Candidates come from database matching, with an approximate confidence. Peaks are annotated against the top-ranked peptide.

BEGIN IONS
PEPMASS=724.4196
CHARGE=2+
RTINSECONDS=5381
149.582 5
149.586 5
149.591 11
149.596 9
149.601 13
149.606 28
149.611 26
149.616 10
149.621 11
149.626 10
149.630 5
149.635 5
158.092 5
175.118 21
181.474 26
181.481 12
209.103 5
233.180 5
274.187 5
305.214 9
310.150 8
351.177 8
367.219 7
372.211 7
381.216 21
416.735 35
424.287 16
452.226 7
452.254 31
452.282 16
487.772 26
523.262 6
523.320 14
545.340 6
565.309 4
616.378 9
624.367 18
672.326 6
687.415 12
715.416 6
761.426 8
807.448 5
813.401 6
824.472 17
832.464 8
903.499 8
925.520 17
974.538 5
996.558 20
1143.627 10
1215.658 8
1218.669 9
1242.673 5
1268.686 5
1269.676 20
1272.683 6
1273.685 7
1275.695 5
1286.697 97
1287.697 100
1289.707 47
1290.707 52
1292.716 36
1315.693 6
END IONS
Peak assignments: {"y1 +R": 175.118, "y2 +V": 274.187, "y5 +ALS": 545.340, "y6 +A": 616.378, "y7 +A": 687.415, "y8 +H": 824.472, "y9 +T": 925.520, "y10 +A": 996.558, "b1 +[TMTpro]-F": 452.282, "b2 +A": 523.320, "b3 +T": 624.367, "b4 +H": 761.426, "b5 +A": 832.464, "b5 2+": 416.735, "b6 +A": 903.499, "b6 2+": 452.254, "b7 +A": 974.538, "b7 2+": 487.772, "y1-NH3": 158.092, "y8-NH3": 807.448, "a1": 424.287, "prec-H2O 2+": 715.416, "ATH internal": 310.150, "HAAA internal": 351.177, "tag ion": 305.214}
Candidate peptides:
  [TMTpro]-FATHAAALSVR (99%)
Chemical formula: C59[13C]7H107N17[15N]2O17 | Calculated monoisotopic mass: 1446.8268 Da | Explained intensity: 33% | Cleavages seen: 9 of 10 | Neutral mass: 1446.825 Da

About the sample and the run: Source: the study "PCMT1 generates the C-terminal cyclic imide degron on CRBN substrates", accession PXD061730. The study covers Homo sapiens and Mus musculus. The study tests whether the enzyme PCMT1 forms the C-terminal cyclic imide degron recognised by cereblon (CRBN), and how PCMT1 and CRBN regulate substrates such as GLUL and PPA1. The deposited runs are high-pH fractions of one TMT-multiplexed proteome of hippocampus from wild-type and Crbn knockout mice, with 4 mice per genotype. Recorded for this sample: run type: fraction series; material: hippocampus; tmt channels: wild type and Crbn knockout mice (4 each); fraction: 4. Enzyme: trypsin. Run on Orbitrap Eclipse, fragmented with HCD.